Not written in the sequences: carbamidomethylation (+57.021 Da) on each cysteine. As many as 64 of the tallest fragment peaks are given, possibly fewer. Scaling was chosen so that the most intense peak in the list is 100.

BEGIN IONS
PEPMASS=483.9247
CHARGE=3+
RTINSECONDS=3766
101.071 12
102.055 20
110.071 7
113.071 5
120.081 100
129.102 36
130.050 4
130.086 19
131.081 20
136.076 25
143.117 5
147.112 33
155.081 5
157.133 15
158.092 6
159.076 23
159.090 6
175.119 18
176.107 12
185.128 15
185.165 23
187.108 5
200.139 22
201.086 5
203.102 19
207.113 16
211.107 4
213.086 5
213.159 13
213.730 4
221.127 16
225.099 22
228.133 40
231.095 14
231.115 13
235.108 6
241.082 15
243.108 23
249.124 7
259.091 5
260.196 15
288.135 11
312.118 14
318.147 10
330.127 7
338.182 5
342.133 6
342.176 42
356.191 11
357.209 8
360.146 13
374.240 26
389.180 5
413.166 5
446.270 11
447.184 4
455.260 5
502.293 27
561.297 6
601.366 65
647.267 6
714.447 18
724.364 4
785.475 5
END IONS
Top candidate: ASFTEEALVQNIK (0.99)
Modifications: none; Molecular formula: C64H104N16O22; Monoisotopic mass: 1448.7511 Da; Bonds covered: 8 of 12; Precursor neutral mass: 1448.752 Da
Matched peaks: Imm-Q at 101.071; Imm-E at 102.055; Imm-F at 120.081; y(1)-18 at 129.102; y(1)-17 at 130.086; a(2) at 131.081; y(1) at 147.112; b(2) at 159.076; y(2) at 260.196; b(3)-18 at 288.135; internal-EEA-18 at 312.118; internal-EEA at 330.127; internal-VQN at 342.176; internal-QNI at 356.191; y(3)-17 at 357.209; y(3) at 374.240; b(4)-18 at 389.180; internal-LVQN at 455.260; y(4) at 502.293; y(5) at 601.366; b(6)-18 at 647.267; y(6) at 714.447; y(7) at 785.475

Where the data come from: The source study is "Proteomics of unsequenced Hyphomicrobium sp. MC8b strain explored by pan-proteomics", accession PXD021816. The sample was sourced from Hyphomicrobium sp. MC8b. Experimental condition: strain: MC8b; material: cells; medium: mineral minimal medium; time: exponential phase; genome: PRJEB40967. Protease for the digest: trypsin. Mass spectrometer: Q Exactive HF.